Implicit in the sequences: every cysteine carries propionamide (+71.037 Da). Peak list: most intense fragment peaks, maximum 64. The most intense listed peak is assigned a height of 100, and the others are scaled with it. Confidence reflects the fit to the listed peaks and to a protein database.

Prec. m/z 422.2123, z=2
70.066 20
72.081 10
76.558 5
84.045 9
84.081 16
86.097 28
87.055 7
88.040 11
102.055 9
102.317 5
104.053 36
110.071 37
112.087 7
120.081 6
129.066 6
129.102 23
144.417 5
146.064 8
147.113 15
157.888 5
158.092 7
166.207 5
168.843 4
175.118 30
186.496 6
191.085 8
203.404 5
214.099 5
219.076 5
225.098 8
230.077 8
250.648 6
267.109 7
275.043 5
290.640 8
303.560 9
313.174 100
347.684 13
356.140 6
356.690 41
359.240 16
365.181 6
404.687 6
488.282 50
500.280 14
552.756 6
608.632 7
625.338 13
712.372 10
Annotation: {"175.118": "y1 +R", "359.240": "y3 +AL", "488.282": "y4 +E", "625.338": "y5 +H", "313.174": "y5++", "712.372": "y6 +S", "356.690": "y6++", "219.076": "b2 +MS", "356.140": "b3 +H", "158.092": "y1-NH3", "347.684": "y6-H2O++", "191.085": "a2", "225.098": "SH internal", "267.109": "HE internal", "84.045": "Imm-E-H2O", "86.097": "Imm-L/I", "102.055": "Imm-E", "104.053": "Imm-M", "110.071": "Imm-H", "112.087": "Imm-R-NH3"}
Sequences that fit:
* MSHEALR - 95%
Formula: C34H58N12O11S
Monoisotopic mass: 842.4069 Da
Error: +3.8 ppm
Bonds covered: 5 of 6
From protein: Carnitine O-palmitoyltransferase 1, muscle isoform (CPT1A, A0A3Q1M507)
Protein positions: 23-29
Protein's organism: Bos taurus
Measured neutral mass: 842.410 Da
Stretches of unproven order: A5-L6

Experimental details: The sample comes from Bos taurus. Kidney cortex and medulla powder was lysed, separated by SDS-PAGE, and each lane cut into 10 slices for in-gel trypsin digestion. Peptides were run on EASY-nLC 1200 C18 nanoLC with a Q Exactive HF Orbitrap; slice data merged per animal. Sample conditions: strain: German Holstein; material: kidney cortex and medulla; medium: total mixed ration, 15% crude protein. Proteolytic enzyme: trypsin. MS/MS acquired on Q Exactive HF.